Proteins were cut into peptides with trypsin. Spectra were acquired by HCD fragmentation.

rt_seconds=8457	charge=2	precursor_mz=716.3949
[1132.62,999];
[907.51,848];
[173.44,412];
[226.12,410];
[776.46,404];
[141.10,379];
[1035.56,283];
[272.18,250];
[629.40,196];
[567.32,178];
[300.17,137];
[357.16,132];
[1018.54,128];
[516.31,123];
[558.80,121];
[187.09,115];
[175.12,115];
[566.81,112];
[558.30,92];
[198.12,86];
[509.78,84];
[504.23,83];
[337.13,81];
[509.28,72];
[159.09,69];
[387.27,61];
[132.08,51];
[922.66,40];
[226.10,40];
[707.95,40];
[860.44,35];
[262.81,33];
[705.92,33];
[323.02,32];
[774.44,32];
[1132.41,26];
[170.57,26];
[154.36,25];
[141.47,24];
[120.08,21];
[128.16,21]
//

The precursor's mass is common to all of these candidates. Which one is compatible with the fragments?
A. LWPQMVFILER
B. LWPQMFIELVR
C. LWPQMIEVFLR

B. Matching the b and y ions to the spectrum gives 7 for A, 10 for B and 7 for C.

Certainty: confident, 99%
Fragment assignments:
- immonium F, 120.08
- immonium W, 159.09
- y1, 175.12
- int(PQ-CO), 198.12
- int(PQ), 226.12
- a2, 272.18
- b2, 300.17
- int(PQM), 357.16
- y3, 387.27
- int(PQMF), 504.23
- y8-H2O++, 509.28
- y8-H2O++ isotope, 509.78
- y4, 516.31
- y9-NH3++, 558.30
- y9-NH3++ isotope, 558.80
- y9++, 566.81
- y5, 629.40
- y6, 776.46
- y7, 907.51
- y8-NH3, 1018.54
- y8, 1035.56
- y9, 1132.62